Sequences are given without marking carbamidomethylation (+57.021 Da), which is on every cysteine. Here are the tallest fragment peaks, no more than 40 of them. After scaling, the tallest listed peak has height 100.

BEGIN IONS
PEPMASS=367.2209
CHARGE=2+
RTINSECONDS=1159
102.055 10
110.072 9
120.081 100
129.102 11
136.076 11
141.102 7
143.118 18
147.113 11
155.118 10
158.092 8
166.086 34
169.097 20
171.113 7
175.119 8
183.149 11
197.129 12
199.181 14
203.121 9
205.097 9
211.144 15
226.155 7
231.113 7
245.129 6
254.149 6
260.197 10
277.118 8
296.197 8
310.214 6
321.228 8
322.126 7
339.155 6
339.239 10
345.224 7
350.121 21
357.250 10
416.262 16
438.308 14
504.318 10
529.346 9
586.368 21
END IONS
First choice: FGLAGIR (confidence 99%)
PTMs: none
Elemental formula: C34H56N10O8
Monoisotopic mass: 732.4283 Da
Measured neutral mass: 732.427 Da
Specificity: one end was not made by the enzyme
Ion assignments: 120.081 is imm(F); 158.092 is y1-17; 175.119 is y1; 205.097 is b2; 345.224 is y3; 416.262 is y4; 529.346 is y5; 586.368 is y6

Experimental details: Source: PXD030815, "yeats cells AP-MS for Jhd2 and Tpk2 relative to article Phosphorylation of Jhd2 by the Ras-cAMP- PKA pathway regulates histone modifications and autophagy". The sample was obtained from Saccharomyces cerevisiae. Experimental condition: material: affinity-purified protein complexes from cell lysate; medium: YPD rich medium; time: grown to OD600 1.0; extract: anti-FLAG or IgG bead affinity purification, on-bead trypsin digest. Digest: trypsin. MS instrument: Q Exactive HF | fragmentation: HCD.